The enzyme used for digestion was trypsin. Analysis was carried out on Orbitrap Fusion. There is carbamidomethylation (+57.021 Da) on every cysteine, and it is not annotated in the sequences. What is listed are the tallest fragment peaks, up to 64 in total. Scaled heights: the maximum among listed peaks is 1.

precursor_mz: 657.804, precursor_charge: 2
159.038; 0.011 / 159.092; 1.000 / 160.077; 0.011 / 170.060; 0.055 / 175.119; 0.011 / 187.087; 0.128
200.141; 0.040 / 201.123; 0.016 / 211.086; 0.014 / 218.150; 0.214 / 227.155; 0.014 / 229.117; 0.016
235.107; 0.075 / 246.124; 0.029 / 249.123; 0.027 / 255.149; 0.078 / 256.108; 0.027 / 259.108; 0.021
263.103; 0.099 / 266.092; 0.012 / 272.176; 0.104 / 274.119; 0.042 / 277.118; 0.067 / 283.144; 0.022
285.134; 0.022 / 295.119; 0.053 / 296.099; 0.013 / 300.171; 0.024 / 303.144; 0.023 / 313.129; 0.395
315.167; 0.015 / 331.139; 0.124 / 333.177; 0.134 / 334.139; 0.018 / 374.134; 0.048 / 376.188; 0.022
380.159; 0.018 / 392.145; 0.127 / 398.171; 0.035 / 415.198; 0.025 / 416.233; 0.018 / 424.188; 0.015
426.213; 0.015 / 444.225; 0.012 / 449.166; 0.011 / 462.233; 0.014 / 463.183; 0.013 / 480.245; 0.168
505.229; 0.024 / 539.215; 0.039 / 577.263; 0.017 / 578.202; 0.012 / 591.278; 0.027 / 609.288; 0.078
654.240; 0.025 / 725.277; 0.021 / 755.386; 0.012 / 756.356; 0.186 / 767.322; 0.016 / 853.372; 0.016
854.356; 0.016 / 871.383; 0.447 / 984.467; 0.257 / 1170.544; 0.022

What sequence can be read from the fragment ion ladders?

The precursor m/z of 657.804 at charge 2+ translates to a neutral mass of 1313.593 Da.

y ions: C-terminus first, starting mass water plus a proton (19.018):
y2 218.150: +199.132 = a gap, perhaps A + K
y3 333.177: +115.027 = D
y4 480.245: +147.068 = F
y5 609.288: +129.043 = E
y6 756.356: +147.068 = F
y7 871.383: +115.027 = D
y8 984.467: +113.084 = L/I
y9 1170.544: +186.077 = W
MH+ - last y ion: 144.06 = a gap, perhaps G + S

b ions read from the N-terminal end; the starting point is a proton (1.007):
b ion 331.139: +330.132 = residues not identified by this step
b ion 444.225: +113.086 = L/I

From these steps alone: [144.06 Da]WLDFEFD[199.132 Da]. L = Leu or Ile.

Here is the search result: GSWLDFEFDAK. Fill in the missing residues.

144.06: GS, 144.053 by calculation
199.132: AK, 199.132 by calculation
The whole peptide comes to 1313.593 Da, against 1313.593 measured.

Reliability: confident, 99%
Ions assigned: 159.092: immonium W, 200.141: y2-H2O, 201.123: y2-NH3, 218.150: y2, 229.117: internal LD, 235.107: internal DF-CO, 246.124: internal SW-CO, 249.123: internal FE-CO, 256.108: internal SW-H2O, 259.108: internal FE-H2O, 263.103: internal DF, 272.176: internal WL-CO, 274.119: internal SW, 277.118: internal FE, 300.171: internal WL, 303.144: a3, 313.129: b3-H2O, 315.167: y3-H2O, 331.139: b3, 333.177: y3, 334.139: internal FDA, 374.134: internal DFE-H2O, 376.188: internal LDF, 392.145: internal DFE, 415.198: internal WLD, 424.188: internal FEF, 426.213: b4-H2O, 444.225: b4, 462.233: y4-H2O, 463.183: internal EFDA, 480.245: y4, 505.229: internal LDFE, 539.215: internal DFEF, 577.263: y9-NH3²⁺, 591.278: y5-H2O, 609.288: y5, 756.356: y6, 853.372: y7-H2O, 854.356: y7-NH3, 871.383: y7, 984.467: y8, 1170.544: y9